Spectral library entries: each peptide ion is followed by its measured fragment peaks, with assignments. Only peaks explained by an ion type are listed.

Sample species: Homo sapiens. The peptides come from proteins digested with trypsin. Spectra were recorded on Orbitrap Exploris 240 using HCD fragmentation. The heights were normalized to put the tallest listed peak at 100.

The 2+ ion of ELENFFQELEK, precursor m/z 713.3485
120.081 [100] immonium F
129.102 [22] y1-H2O+
130.087 [11] y1-NH3+
147.113 [25] y1+
215.139 [56] a2+
225.123 [17] b2-H2O+
243.134 [18] b2+
258.146 [7] y2-H2O+
354.166 [8] b3-H2O+
372.180 [3] b3+
468.207 [6] b4-H2O+
469.200 [5] b4-NH3+
500.274 [5] y4-H2O+
518.280 [14] y4+
615.274 [9] b5-H2O+
629.314 [8] y5-NH3+
646.339 [17] y5+
776.375 [6] y6-NH3+
793.409 [40] y6+
940.478 [20] y7+
1054.523 [21] y8+
1166.541 [7] y9-NH3+
1183.565 [18] y9+
ID confidence: near certain

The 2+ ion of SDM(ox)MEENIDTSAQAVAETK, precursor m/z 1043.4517
248.161 [28] y2+
332.093 [13] b3-H2O+
350.100 [76] b3+
359.198 [9] y3-H2O+
377.204 [16] y3+
448.239 [65] y4+
481.144 [16] b4+
547.311 [32] y5+
610.190 [24] b5+
618.346 [29] y6+
739.231 [13] b6+
746.409 [19] y7+
817.440 [23] y8+
836.244 [18] b7-NH3+
853.268 [10] b7+
904.472 [24] y9+
949.340 [15] b8-NH3+
966.351 [15] b8+
1005.520 [44] y10+
1120.554 [100] y11+
1233.635 [33] y12+
1347.678 [48] y13+
1476.727 [39] y14+
1605.777 [17] y15+
ID confidence: near certain

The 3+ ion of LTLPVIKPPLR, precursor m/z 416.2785
175.119 [19] y1+
187.145 [36] a2+
197.128 [50] b2-H2O+
215.140 [18] b2+
310.212 [17] b3-H2O+
385.255 [30] y3+
460.309 [100] y8++
482.308 [66] y4+
610.407 [36] y5+
723.489 [26] y6+
822.549 [19] y7+
919.606 [22] y8+
ID confidence: near certain

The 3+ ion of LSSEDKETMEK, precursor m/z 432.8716
129.102 [100] y1-H2O+
130.086 [23] y1-NH3+
147.113 [36] y1+
173.128 [12] a2+
183.113 [4] b2-H2O+
201.123 [13] b2+
258.147 [9] y2-H2O+
276.157 [6] y2+
407.199 [4] y3+
496.725 [7] y8-NH3++
548.743 [20] y9++
592.266 [57] y10++
637.290 [7] y5+
880.412 [8] y7+
1009.465 [5] y8+
ID confidence: near certain

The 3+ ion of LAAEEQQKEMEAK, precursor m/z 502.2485
129.102 [100] y1-H2O+
130.086 [14] y1-NH3+
147.113 [28] y1+
157.134 [36] a2+
185.128 [22] b2+
218.151 [19] y2+
478.234 [6] y4+
487.242 [7] y8-H2O++
496.248 [6] y8++
551.765 [8] y9-H2O++
560.766 [9] y9++
607.279 [11] y5+
616.278 [6] y10-H2O++
616.780 [7] y10-NH3++
625.286 [14] y10++
660.808 [35] y11++
696.324 [33] y12++
735.369 [11] y6+
863.422 [8] y7+
1120.541 [7] y9+
ID confidence: near certain